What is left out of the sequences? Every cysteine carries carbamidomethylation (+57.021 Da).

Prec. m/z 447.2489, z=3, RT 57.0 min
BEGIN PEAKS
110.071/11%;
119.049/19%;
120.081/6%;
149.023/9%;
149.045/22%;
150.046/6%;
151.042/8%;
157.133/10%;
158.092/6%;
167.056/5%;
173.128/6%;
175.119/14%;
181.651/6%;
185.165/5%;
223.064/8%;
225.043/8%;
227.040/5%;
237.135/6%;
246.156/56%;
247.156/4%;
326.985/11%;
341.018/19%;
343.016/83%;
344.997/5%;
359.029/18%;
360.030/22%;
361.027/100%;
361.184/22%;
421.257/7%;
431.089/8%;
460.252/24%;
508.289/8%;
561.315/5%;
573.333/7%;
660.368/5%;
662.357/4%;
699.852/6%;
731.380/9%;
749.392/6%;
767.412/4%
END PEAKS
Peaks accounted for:
- y1, 175.119
- y2, 246.156
- y3, 361.184
- y4, 460.252
- y5, 573.333
- y6, 660.368
- b4, 421.257
- b5, 508.289
- b8, 767.412
- y1-NH3, 158.092
- b6-H2O, 561.315
- b7-H2O, 662.357
- b8-H2O, 749.392
- a2, 157.133
- Imm-H, 110.071
Shortlist:
#1 AIVHSATSLVDAR (prob. 99%)
Modifications: none
Theoretical neutral mass: 1338.7256 Da
Precursor error: -0.5 ppm
Intensity explained: 32%
Precursor neutral mass: 1338.725 Da
Stretches of unproven order: A1-H4, A6-T7

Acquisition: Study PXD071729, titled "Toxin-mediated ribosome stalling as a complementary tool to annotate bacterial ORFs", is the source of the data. Sample from Mycobacterium tuberculosis H37Rv. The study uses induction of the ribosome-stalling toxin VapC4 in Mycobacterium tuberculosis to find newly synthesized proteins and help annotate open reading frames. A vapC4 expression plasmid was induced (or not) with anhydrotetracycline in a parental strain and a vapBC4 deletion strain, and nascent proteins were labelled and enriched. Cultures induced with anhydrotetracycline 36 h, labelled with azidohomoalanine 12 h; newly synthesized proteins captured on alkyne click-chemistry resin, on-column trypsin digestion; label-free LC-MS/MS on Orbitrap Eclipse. The proteins were cleaved with trypsin. Source instrument: Orbitrap Eclipse.